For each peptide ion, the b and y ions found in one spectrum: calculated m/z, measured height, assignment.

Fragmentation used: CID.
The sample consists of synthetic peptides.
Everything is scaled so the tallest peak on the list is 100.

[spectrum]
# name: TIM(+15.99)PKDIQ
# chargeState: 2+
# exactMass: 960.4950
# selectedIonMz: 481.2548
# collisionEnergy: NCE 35
mz	intensity	Annotation
147.076	5	y1
215.139	27	b2
260.160	2	y2
362.174	25	b3
374.189	72	y6++
375.187	2	y3
408.220	1	b7++
430.731	6	y7++
459.227	22	b4
503.282	1	y4
600.335	70	y5
702.349	2	b6
747.371	100	y6
815.433	14	b7

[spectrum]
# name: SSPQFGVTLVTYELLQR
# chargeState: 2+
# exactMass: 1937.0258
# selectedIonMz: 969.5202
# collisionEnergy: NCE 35
mz	intensity	Annotation
303.178	8	y2
416.262	17	y3
511.287	8	y8++
529.346	28	y4
547.251	14	b5
567.830	6	y9++
604.273	33	b6
658.388	39	y5
667.888	19	y11++
696.398	3	y12++
703.341	19	b7
769.932	6	y13++
804.389	14	b8
821.452	39	y6
833.962	39	y14++
917.473	25	b9
922.499	92	y7
926.004	11	y16++
1016.541	31	b10
1021.568	72	y8
1117.589	11	b11
1134.652	42	y9
1235.699	100	y10
1280.652	17	b12
1334.768	14	y11
1391.789	42	y12
1409.695	8	b13
1522.779	8	b14
1538.858	17	y13
1635.863	6	b15
1763.969	8	y15

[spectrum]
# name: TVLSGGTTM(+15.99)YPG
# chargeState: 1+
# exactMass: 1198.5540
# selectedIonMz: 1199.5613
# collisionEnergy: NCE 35
mz	intensity	Annotation
584.238	3	y5
616.330	2	b7
717.378	3	b8
742.308	2	y7
799.329	10	y8
864.413	14	b9
886.361	14	y9
999.445	33	y10
1027.476	100	b10
1124.529	3	b11

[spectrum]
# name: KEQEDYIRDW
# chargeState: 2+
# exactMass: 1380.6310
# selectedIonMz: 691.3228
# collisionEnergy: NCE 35
mz	intensity	Annotation
205.097	3	y1
258.145	10	b2
315.640	1	b5++
320.124	3	y2
386.203	4	b3
476.225	32	y3
498.725	2	y7++
515.246	7	b4
531.764	26	b8++
562.754	6	y8++
589.309	100	y4
627.275	13	y9++
630.273	45	b5
752.373	78	y5
793.336	8	b6
867.400	38	y6
906.420	12	b7
996.442	30	y7
1062.521	2	b8
1124.501	37	y8
1177.548	4	b9
1253.543	47	y9

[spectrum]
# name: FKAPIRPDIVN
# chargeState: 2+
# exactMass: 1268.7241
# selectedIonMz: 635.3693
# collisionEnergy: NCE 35
mz	intensity	Annotation
232.129	2	y2
276.171	37	b2
345.213	2	y3
347.208	27	b3
444.261	2	b4
463.266	4	b8++
497.788	1	y9++
519.808	14	b9++
557.293	10	y5
561.835	7	y10++
569.343	85	b10++
713.394	17	y6
826.478	2	y7
923.531	93	y8
925.525	11	b8
994.568	100	y9
1038.609	9	b9
1137.678	6	b10

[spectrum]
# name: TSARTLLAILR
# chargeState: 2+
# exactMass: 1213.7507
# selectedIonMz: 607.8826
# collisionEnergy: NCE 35
mz	intensity	Annotation
175.119	24	y1
288.203	24	y2
401.287	24	y3
407.743	14	b8++
416.225	24	b4
464.285	10	b9++
472.324	95	y4
478.324	10	y8++
513.843	38	y9++
517.273	24	b5
520.827	5	b10++
557.359	19	y10++
585.408	81	y5
630.357	14	b6
698.492	48	y6
743.441	24	b7
799.540	100	y7
814.478	57	b8
927.562	86	b9
1040.646	90	b10

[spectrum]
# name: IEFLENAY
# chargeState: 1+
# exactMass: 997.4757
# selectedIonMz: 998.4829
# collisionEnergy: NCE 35
mz	intensity	Annotation
390.202	7	b3
496.204	5	y4
503.286	4	b4
609.288	4	y5
632.329	12	b5
746.372	16	b6
756.356	12	y6
817.409	100	b7

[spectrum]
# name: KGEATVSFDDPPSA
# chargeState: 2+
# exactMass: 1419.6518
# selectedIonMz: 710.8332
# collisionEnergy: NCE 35
mz	intensity	Annotation
274.140	13	y3
315.166	1	b3
371.193	72	y4
386.203	4	b4
410.714	2	b8++
468.227	2	b9++
486.219	8	y5
487.251	4	b5
525.741	2	b10++
574.267	9	b11++
586.320	34	b6
601.246	6	y6
622.793	12	b12++
666.309	46	b13++
673.352	13	b7
748.315	8	y7
820.420	10	b8
835.347	29	y8
934.415	6	y9
935.447	18	b9
1035.463	4	y10
1050.474	100	b10
1147.527	19	b11

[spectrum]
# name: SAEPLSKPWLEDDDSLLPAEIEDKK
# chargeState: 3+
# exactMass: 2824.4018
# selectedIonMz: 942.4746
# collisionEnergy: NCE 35
mz	intensity	Annotation
275.208	2	y2
390.235	2	y3
465.251	7	y8++
498.256	2	b5
519.277	2	y4
521.793	5	y9++
555.303	1	b10++
578.335	2	y10++
585.288	4	b6
621.851	5	y11++
632.361	4	y5
679.364	4	y12++
713.383	2	b7
734.851	3	b13++
736.878	2	y13++
761.404	2	y6
794.391	2	y14++
832.441	3	y7
835.881	8	b15++
858.912	5	y15++
892.423	8	b16++
929.494	100	y8
996.515	2	b9
1042.578	25	y9
1057.020	23	y18++
1109.599	3	b10
1121.068	4	y19++
1154.073	1	b21++
1155.662	5	y10
1164.584	5	y20++
1221.126	2	y21++
1238.642	5	b11
1242.694	4	y11
1269.652	22	y22++
1276.108	5	b23++
1334.174	1	y23++
1340.155	2	b24++
1353.668	3	b12
1357.721	2	y12
1468.695	2	b13
1472.748	1	y13
1583.722	3	b14
1587.775	1	y14
1670.754	2	b15
1783.839	2	b16
1896.923	6	b17

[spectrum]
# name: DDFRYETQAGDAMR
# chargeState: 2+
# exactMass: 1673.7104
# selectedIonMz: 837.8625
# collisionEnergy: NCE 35
mz	intensity	Annotation
377.197	6	y3
722.836	100	y12++
780.349	16	y13++
849.388	3	y8
1141.494	3	y10
1298.528	7	b11

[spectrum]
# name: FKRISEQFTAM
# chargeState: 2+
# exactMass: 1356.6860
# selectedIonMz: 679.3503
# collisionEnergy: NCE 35
mz	intensity	Annotation
221.095	3	y2
276.171	2	b2
322.143	2	y3
432.272	5	b3
445.248	4	b7++
469.212	4	y4
518.782	15	b8++
541.769	1	y9++
545.356	5	b4
569.306	35	b9++
597.270	11	y5
604.825	100	b10++
632.388	7	b5
761.430	11	b6
889.489	17	b7
926.429	2	y8
1036.557	19	b8
1082.530	4	y9
1137.605	5	b9
1208.642	2	b10

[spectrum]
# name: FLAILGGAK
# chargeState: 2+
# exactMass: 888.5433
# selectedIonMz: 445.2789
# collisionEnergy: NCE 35
mz	intensity	Annotation
261.160	39	b2
275.171	2	y3
332.197	21	b3
558.365	17	b5
629.398	100	y7
742.482	3	y8
743.445	2	b8

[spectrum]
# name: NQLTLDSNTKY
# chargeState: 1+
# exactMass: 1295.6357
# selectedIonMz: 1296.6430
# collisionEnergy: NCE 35
mz	intensity	Annotation
411.224	3	y3
457.241	11	b4
525.267	11	y4
570.325	8	b5
612.299	100	y5
685.352	27	b6
727.326	57	y6
772.384	17	b7
840.410	39	y7
886.427	18	b8
941.457	71	y8
987.474	55	b9
1054.542	58	y9
1115.569	32	b10
1182.600	11	y10

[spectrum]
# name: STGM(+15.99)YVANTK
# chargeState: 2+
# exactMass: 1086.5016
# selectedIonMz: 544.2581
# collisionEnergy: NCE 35
mz	intensity	Annotation
189.087	21	b2
246.108	3	b3
248.160	28	y2
362.203	46	y3
393.144	28	b4
421.707	8	y7++
433.241	100	y4
450.218	72	y8++
500.742	22	y9++
532.309	49	y5
556.207	11	b5
655.276	32	b6
695.372	66	y6
726.313	16	b7
840.356	17	b8
842.408	16	y7
899.429	87	y8
941.403	10	b9